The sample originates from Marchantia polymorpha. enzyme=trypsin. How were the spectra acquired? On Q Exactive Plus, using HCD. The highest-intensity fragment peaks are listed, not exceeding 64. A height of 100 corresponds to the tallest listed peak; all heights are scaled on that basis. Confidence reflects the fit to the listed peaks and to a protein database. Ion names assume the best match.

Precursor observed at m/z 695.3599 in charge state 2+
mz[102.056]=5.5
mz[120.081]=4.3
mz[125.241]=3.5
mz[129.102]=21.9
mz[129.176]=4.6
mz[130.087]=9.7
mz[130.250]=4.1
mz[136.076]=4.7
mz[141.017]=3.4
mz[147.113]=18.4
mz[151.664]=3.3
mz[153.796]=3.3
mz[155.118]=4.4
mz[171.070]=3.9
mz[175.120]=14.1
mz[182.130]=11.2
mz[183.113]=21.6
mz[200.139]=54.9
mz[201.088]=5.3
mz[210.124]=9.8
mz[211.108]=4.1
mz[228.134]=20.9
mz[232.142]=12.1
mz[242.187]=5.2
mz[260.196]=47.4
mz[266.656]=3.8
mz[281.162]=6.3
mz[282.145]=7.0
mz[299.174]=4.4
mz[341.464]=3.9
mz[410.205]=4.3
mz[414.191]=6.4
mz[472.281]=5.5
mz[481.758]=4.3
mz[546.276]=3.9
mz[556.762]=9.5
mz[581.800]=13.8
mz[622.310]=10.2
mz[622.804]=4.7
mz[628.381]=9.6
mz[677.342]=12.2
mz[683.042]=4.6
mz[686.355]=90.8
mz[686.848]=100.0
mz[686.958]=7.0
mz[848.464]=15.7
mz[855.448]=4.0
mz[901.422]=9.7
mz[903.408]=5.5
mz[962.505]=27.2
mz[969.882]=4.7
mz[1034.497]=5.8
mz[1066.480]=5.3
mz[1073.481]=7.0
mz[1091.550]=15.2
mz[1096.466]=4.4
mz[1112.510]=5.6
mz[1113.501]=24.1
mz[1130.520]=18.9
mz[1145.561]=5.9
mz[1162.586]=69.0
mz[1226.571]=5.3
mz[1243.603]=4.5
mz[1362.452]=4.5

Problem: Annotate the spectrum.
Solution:
147.113  y1
260.196  y2
472.281  y4
628.381  y5
848.464  y7
962.505  y8
481.758  y8++
1091.550  y9
546.276  y9++
1162.586  y10
581.800  y10++
228.134  b2
299.174  b3
1130.520  b10
1243.603  b11
622.310  b11++
129.102  y1-H2O
130.087  y1-NH3
242.187  y2-H2O
1145.561  y10-NH3
210.124  b2-H2O
211.108  b2-NH3
281.162  b3-H2O
282.145  b3-NH3
410.205  b4-H2O
901.422  b8-NH3
1112.510  b10-H2O
1113.501  b10-NH3
556.762  b10-H2O++
1226.571  b11-NH3
200.139  a2
686.355  precursor-H2O++
686.848  precursor-NH3++
201.088  int. AE
102.056  Imm-E
136.076  Imm-Y

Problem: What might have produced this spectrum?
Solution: QVAENGYRPDLK
Confidence: 0.99

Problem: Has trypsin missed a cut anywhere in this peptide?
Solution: None were missed.